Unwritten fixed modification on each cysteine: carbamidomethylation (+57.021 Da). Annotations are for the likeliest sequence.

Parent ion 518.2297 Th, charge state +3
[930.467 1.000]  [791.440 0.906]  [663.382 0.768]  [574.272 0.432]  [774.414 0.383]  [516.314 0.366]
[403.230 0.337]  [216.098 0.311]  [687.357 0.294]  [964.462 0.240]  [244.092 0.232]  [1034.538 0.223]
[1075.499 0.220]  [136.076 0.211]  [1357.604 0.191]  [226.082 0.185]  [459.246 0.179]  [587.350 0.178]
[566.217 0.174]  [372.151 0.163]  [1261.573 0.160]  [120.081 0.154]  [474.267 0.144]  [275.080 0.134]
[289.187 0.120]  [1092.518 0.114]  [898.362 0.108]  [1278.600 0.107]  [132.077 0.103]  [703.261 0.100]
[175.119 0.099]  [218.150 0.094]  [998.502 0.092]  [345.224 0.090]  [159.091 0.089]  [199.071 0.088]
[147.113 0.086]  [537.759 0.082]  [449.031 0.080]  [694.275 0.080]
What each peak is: 175.119 is y(1)+ +R, 459.246 is y(3)+ +FH, 574.272 is y(4)+ +D, 687.357 is y(5)+ +L, 964.462 is y(7)+ +NY, 1092.518 is y(8)+ +Q, 1278.600 is y(9)+ +W, 275.080 is b(2)+ +NC, 703.261 is b(5)+ +WQN, 1075.499 is y(8)-NH3+, 537.759 is y(8)-H2O++, 1261.573 is y(9)-NH3+, 120.081 is imm. F, 136.076 is imm. Y, 159.091 is imm. W
Interpretation: NCWQNYLDFHR
Match confidence: 0.99
Mods: only the fixed ones
Molecular formula: C69H93N21O19S
Calculated mass: 1551.6677 Da
Error: -0.3 ppm
Explained intensity: 29%
Backbone bonds with an ion: 8 of 10
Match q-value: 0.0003
Taxon: Homo sapiens
Precursor neutral mass: 1551.667 Da

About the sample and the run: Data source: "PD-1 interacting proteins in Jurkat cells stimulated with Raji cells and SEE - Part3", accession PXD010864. The sample was sourced from Homo sapiens. The sample: strain: Jurkat T cells with Raji B cells; material: cell lysate; extract: Strep-Tactin affinity purification of PD-1 complexes. Digestion protease: trypsin. Instrument used: Orbitrap Fusion Lumos. Processing: isotope clusters collapsed and converted to charge 1; other peaks left as measured.